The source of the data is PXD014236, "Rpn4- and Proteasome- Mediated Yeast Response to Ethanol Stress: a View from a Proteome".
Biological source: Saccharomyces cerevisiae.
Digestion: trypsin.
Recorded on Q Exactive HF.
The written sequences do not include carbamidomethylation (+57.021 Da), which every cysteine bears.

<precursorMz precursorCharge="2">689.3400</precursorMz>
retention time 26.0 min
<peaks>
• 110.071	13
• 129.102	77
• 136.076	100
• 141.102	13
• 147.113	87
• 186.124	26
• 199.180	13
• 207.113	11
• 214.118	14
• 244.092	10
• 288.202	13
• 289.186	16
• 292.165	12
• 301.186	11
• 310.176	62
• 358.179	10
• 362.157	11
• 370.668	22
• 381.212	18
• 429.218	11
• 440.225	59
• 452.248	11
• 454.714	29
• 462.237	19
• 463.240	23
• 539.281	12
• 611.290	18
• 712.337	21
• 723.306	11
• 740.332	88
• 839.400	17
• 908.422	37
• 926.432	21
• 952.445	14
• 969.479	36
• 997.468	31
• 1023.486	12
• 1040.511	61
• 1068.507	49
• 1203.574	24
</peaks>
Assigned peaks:
mz,ion
147.113,y1 +K
310.176,y2 +Y
381.212,y3 +A
452.248,y4 +A
539.281,y5 +S
440.225,b4
611.290,b6 +GN
740.332,b7 +E
370.668,b7^2
839.400,b8 +V
926.432,b9 +S
997.468,b10 +A
1068.507,b11 +A
129.102,y1-H2O
292.165,y2-H2O
723.306,b7-NH3
362.157,b7-NH3^2
908.422,b9-H2O
454.714,b9-H2O^2
712.337,a7
969.479,a10
1040.511,a11
244.092,int NE
136.076,Y immonium
Matches: {"RPADGNEVSAAYK": 0.99}
PTMs: none
Precursor mass error: -2.2 ppm
Share of listed intensity explained: 79%
Bonds covered: 8 of 12
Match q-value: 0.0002
Taxon: Saccharomyces cerevisiae
Cleavage: one end was not made by the enzyme